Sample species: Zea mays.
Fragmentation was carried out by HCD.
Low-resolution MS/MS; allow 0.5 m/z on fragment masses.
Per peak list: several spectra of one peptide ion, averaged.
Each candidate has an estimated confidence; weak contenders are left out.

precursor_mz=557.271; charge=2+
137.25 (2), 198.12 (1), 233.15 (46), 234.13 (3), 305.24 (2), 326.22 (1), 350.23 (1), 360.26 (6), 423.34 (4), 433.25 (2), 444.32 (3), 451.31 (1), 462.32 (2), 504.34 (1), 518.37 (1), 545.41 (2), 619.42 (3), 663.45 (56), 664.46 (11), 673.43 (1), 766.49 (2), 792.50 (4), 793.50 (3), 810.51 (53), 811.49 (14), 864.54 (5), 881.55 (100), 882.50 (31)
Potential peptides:
#1 TMAFTTTANR [90%]
Mods: none; Elemental formula: C46H76N14O16S; Monoisotopic mass: 1112.5284 Da
Annotation: 233.15 = b2+ | 360.26 = y3+ | 423.34 = a4+ | 433.25 = b4-H2O+ | 444.32 = y4-NH3+ | 451.31 = b4+ | 663.45 = y6+ | 664.46 = y6+ isotope | 792.50 = y7-H2O+ | 810.51 = y7+ | 811.49 = y7+ isotope | 864.54 = y8-NH3+ | 881.55 = y8+ | 882.50 = y8+ isotope